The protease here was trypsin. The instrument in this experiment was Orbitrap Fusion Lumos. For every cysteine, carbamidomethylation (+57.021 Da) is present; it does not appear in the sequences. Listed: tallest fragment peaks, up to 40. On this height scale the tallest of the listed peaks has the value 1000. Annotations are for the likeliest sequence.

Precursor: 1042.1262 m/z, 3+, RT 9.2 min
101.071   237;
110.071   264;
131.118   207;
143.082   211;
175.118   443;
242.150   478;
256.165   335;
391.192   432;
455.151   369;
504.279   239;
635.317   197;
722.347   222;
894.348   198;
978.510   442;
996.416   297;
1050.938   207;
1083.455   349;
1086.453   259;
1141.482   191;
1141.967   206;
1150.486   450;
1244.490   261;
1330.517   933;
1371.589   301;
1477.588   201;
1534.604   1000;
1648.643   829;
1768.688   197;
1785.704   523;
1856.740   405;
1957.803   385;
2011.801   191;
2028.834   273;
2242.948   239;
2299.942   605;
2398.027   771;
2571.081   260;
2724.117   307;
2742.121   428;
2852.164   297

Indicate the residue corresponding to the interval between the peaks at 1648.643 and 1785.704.
gap=137.061; residue=histidine (H); residue mass=137.059

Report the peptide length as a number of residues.
Peptide length = 31 residues.

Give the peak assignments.
101.07 immonium Q, 110.07 immonium H, 143.08 b2, 175.12 y1, 242.15 internal IQ, 256.17 b3, 391.19 y3, 504.28 y4, 635.32 y5, 722.35 y6, 996.42 y8, 1083.46 y9, 1141.48 y22-NH3^2+, 1330.52 y11, 1477.59 y12, 1534.60 y13, 1648.64 y14, 1768.69 y15-NH3, 1785.70 y15, 1856.74 y16, 1957.80 y17, 2011.80 y18-NH3, 2028.83 y18, 2398.03 y23, 2724.12 y27-NH3, 2852.16 y28-NH3

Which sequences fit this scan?
AAIQGNGDVGAAAATAHNGFSCSNCSMLSER
Chance of being right: 99%

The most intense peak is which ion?
The signal at m/z 1534.604 corresponds to y13, namely the last 13 residues (GFSCSNCSMLSER), charge 1+.

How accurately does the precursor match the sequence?
+0.4 ppm, based on a calculated m/z of 1042.1258.

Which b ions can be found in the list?
b2 and b3.

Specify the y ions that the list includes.
y1, y3, y4, y5, y6, y8, y9, y11, y12, y13, y14, y15, y16, y17, y18 and y23.